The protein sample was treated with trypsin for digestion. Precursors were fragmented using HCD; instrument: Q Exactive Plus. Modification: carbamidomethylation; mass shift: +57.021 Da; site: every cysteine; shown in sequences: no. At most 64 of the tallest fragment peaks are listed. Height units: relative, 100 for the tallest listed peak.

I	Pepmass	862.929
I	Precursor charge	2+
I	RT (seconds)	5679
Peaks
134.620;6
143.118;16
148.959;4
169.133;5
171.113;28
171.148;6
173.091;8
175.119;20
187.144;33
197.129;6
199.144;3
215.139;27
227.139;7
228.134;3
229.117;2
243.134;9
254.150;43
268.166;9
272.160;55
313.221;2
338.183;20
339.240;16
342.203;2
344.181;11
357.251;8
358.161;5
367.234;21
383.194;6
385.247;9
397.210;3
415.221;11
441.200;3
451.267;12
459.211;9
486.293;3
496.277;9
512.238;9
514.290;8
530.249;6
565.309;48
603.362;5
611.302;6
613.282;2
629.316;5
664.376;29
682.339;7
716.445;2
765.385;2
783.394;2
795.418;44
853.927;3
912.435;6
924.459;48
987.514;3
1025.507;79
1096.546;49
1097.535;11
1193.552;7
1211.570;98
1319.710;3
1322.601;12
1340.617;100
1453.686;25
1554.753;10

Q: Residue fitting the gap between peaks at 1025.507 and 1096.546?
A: Observed difference: 71.039. Matching residue: alanine (A). Residue mass: 71.037.

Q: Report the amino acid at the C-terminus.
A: Arginine, i.e. R.

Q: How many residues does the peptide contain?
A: The peptide is 15 residues long.

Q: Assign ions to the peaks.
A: 175.119 y(1) +R | 338.183 y(2) +Y | 451.267 y(3) +L | 565.309 y(4) +N | 664.376 y(5) +V | 795.418 y(6) +M | 924.459 y(7) +E | 1025.507 y(8) +T | 1096.546 y(9) +A | 1211.570 y(10) +D | 1340.617 y(11) +E | 1554.753 y(13) +TL | 171.113 b(2) +VA | 272.160 b(3) +T | 385.247 b(4) +L | 514.290 b(5) +E | 629.316 b(6) +D | 1193.552 y(10)-H2O | 1322.601 y(11)-H2O | 254.150 b(3)-H2O | 367.234 b(4)-H2O | 496.277 b(5)-H2O | 611.302 b(6)-H2O | 682.339 b(7)-H2O | 783.394 b(8)-H2O | 912.435 b(9)-H2O | 143.118 a(2) | 357.251 a(4) | 486.293 a(5) | 853.927 prec-H2O(2+) | 173.091 internal AT | 187.144 internal TL-CO | 197.129 internal TL-H2O | 215.139 internal TL | 228.134 internal NL | 243.134 internal LE | 344.181 internal TLE | 358.161 internal LED | 415.221 internal ATLE | 459.211 internal TLED

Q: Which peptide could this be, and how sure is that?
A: VATLEDATEMVNLYR (confidence 0.99)

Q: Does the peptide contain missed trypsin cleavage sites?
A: None were missed.

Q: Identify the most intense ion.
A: The peak at m/z 1340.617 is assigned to y(11), which represents the last 11 residues (EDATEMVNLYR), charge 1+.

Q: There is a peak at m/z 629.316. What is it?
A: m/z: 629.316 | Ion: b(6) | Description: the first 6 residues (VATLED), charge 1+